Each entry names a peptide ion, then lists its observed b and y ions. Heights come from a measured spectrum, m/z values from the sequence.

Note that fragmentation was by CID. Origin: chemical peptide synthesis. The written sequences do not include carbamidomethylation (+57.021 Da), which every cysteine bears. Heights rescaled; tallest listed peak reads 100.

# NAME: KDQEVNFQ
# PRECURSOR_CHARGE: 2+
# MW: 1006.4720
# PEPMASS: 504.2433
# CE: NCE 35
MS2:
147.076 / 11 (y1+)
244.129 / 4 (b2+)
294.145 / 54 (y2+)
372.188 / 8 (b3+)
408.188 / 60 (y3+)
431.209 / 9 (b7++)
600.299 / 100 (b5+)
636.299 / 7 (y5+)
714.342 / 50 (b6+)
764.357 / 2 (y6+)
861.410 / 58 (b7+)
END

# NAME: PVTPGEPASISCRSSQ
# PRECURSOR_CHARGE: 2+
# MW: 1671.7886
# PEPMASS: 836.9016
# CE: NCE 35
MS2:
298.176 / 7 (b3+)
452.250 / 2 (b5+)
477.242 / 1 (y4+)
546.759 / 4 (y10++)
581.293 / 10 (b6+)
637.272 / 3 (y5+)
639.791 / 1 (y12++)
688.317 / 100 (y13++)
720.351 / 2 (b14++)
724.304 / 13 (y6+)
738.841 / 66 (y14++)
749.383 / 3 (b8+)
763.867 / 6 (b15++)
788.375 / 3 (y15++)
924.420 / 8 (y8+)
949.499 / 3 (b10+)
995.457 / 2 (y9+)
1092.510 / 54 (y10+)
1221.553 / 2 (y11+)
1278.574 / 3 (y12+)
1375.627 / 34 (y13+)
1476.675 / 4 (y14+)
END

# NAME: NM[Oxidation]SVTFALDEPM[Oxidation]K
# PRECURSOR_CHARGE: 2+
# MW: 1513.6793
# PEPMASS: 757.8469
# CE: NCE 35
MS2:
262.086 / 19 (b2+)
294.148 / 1 (y2+)
349.118 / 5 (b3+)
391.201 / 33 (y3+)
448.186 / 9 (b4+)
483.734 / 1 (y8++)
520.244 / 26 (y4+)
549.234 / 7 (b5+)
583.792 / 2 (y10++)
627.308 / 4 (y11++)
635.271 / 41 (y5+)
696.302 / 9 (b6+)
700.825 / 5 (y12++)
748.355 / 68 (y6+)
767.339 / 3 (b7+)
819.392 / 42 (y7+)
880.423 / 12 (b8+)
966.460 / 34 (y8+)
995.450 / 24 (b9+)
1067.508 / 100 (y9+)
1124.493 / 25 (b10+)
1166.576 / 16 (y10+)
1253.608 / 46 (y11+)
1368.581 / 4 (b12+)
END

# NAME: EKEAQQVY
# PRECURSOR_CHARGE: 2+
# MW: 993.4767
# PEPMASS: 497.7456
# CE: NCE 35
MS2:
182.081 / 100 (y1+)
258.145 / 2 (b2+)
281.150 / 19 (y2+)
357.674 / 3 (b6++)
387.187 / 1 (b3+)
407.209 / 63 (b7++)
409.208 / 27 (y3+)
458.225 / 6 (b4+)
537.267 / 9 (y4+)
586.283 / 14 (b5+)
608.304 / 2 (y5+)
714.342 / 15 (b6+)
737.346 / 15 (y6+)
813.410 / 84 (b7+)
865.441 / 3 (y7+)
END

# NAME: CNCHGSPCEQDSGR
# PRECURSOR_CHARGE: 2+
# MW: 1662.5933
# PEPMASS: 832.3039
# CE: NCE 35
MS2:
275.081 / 2 (b2+)
319.172 / 27 (y3+)
407.142 / 2 (b7++)
426.169 / 2 (y7++)
434.199 / 8 (y4+)
435.112 / 9 (b3+)
562.258 / 10 (y5+)
572.170 / 17 (b4+)
615.708 / 2 (b10++)
629.192 / 12 (b5+)
691.301 / 5 (y6+)
695.267 / 16 (y12++)
716.224 / 39 (b6+)
716.737 / 12 (b12++)
745.248 / 2 (b13++)
752.289 / 11 (y13++)
813.277 / 5 (b7+)
851.331 / 3 (y7+)
948.384 / 100 (y8+)
973.307 / 4 (b8+)
1035.416 / 30 (y9+)
1092.438 / 61 (y10+)
1102.350 / 11 (b9+)
1229.496 / 28 (y11+)
1230.408 / 17 (b10+)
1345.435 / 35 (b11+)
1389.527 / 4 (y12+)
END

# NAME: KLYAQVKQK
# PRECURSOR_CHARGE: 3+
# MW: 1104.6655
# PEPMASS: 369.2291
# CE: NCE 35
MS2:
147.113 / 8 (y1+)
315.700 / 8 (y5++)
351.219 / 58 (y6++)
352.211 / 12 (b6++)
403.266 / 4 (y3+)
432.751 / 31 (y7++)
476.287 / 4 (b4+)
480.287 / 23 (b8++)
489.293 / 100 (y8++)
502.335 / 8 (y4+)
END

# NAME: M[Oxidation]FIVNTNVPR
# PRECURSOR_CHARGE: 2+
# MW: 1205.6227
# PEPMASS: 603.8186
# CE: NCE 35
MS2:
175.119 / 4 (y1+)
272.172 / 51 (y2+)
295.111 / 33 (b2+)
371.240 / 8 (y3+)
408.195 / 72 (b3+)
456.767 / 11 (y8++)
485.283 / 57 (y4+)
507.264 / 24 (b4+)
530.301 / 23 (y9++)
586.331 / 61 (y5+)
621.307 / 5 (b5+)
700.374 / 36 (y6+)
722.354 / 4 (b6+)
799.442 / 100 (y7+)
836.397 / 4 (b7+)
912.526 / 37 (y8+)
935.466 / 32 (b8+)
1059.595 / 4 (y9+)
END